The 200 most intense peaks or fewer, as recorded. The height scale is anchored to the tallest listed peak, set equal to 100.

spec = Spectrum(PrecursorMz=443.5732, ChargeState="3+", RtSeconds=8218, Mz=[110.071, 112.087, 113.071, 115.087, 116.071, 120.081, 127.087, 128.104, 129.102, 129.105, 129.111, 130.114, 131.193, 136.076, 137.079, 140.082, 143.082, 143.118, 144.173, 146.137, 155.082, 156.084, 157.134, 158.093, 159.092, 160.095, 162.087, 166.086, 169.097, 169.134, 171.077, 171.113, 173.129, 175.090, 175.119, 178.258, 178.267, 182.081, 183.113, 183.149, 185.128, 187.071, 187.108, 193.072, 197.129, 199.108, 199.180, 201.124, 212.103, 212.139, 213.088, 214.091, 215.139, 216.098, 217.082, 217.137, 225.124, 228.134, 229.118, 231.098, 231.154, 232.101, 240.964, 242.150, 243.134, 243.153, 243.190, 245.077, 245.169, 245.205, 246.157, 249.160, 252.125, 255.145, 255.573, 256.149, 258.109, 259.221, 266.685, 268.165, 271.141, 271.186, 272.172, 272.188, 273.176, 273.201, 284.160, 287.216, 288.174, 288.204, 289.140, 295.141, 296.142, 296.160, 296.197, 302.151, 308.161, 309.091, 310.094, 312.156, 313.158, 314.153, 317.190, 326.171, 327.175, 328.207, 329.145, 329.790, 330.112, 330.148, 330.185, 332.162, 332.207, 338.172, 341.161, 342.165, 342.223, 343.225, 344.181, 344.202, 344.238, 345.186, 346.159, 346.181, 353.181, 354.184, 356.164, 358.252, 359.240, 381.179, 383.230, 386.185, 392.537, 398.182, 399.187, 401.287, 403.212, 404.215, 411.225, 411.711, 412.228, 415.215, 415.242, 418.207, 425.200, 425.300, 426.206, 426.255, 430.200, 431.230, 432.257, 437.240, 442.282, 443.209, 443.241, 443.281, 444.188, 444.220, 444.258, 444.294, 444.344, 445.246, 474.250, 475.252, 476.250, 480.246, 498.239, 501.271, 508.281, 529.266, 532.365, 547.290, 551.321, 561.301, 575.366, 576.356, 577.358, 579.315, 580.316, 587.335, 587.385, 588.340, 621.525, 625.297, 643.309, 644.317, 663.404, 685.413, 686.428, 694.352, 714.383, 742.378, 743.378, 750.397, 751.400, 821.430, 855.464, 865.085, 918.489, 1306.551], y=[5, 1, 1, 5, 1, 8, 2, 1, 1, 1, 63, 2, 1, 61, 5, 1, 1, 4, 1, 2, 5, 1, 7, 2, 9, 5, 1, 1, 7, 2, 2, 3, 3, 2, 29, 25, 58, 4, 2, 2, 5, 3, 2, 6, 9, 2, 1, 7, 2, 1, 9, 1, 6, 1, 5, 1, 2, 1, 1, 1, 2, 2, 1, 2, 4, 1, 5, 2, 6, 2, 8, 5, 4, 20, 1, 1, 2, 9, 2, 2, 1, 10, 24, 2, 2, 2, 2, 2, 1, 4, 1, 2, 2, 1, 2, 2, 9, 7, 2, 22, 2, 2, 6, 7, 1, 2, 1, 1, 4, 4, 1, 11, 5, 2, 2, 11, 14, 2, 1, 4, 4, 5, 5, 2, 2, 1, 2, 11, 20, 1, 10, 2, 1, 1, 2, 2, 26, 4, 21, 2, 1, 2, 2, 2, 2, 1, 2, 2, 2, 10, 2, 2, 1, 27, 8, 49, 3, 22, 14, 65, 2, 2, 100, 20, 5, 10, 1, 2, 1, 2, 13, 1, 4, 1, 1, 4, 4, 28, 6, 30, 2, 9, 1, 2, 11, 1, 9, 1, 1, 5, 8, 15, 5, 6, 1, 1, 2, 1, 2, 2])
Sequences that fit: {"VPDVPAYLAMPR": 0.99}
Modified residues: none
Formula: C61H97N15O16S
Monoisotopic mass: 1327.6958 Da
Intensity explained: 42%
Protein: Probable C4-dicarboxylate ABC transporter, substrate-binding protein (RHE_PF00068, Q2JZM5)
Location: 170-181
Precursor neutral mass: 1327.698 Da
Order taken from the database: V1-P2
Fragment assignments: 474.25: y4, 136.08: imm Y, 587.34: y5, 175.12: y1, 579.32: b6, 403.21: y3, 272.17: y2, 312.16: b3, 411.23: b4, 255.15: y2-NH3, 475.25: y4 isotope, 742.38: b7, 643.31: int PDVPAY, 332.16: int PAY, 383.23: a4, 480.25: int PDVPA, 431.23: int VPAY, 213.09: int PD, 197.13: b2, 588.34: y5 isotope, 714.38: a7, 157.13: int LA-CO, 169.10: int PA, 750.40: y6, 580.32: b6 isotope, 743.38: b7 isotope, 185.13: int LA, 137.08: imm Y isotope, 551.32: a6, 404.22: y3 isotope, 169.13: a2, 313.16: b3 isotope, 918.49: y8, 284.16: a3, 158.09: y1-NH3, 445.25: int PAYL, 268.17: int VPA, 273.18: y2 isotope, 386.19: y3-NH3, 855.46: b8, 644.32: int PDVPAY isotope, 821.43: y7, 508.28: b5, 412.23: b4 isotope, 751.40: y6 isotope, 256.15: y2-NH3 isotope, 561.30: b6-H2O, 229.12: y4-NH3 2+, 112.09: imm R-NH3, 214.09: int PD isotope

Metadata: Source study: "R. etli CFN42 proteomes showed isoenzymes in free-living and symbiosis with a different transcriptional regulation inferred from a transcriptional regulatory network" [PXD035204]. The sample is from Rhizobium etli CFN 42. Recorded for this sample: strain: CFN42; material: free-living cells; setting: free-living culture; time: 6 h growth; medium: minimal medium with ammonium chloride and succinate. The proteins were cleaved with trypsin. Tandem mass spectra were obtained on LTQ by means of HCD fragmentation.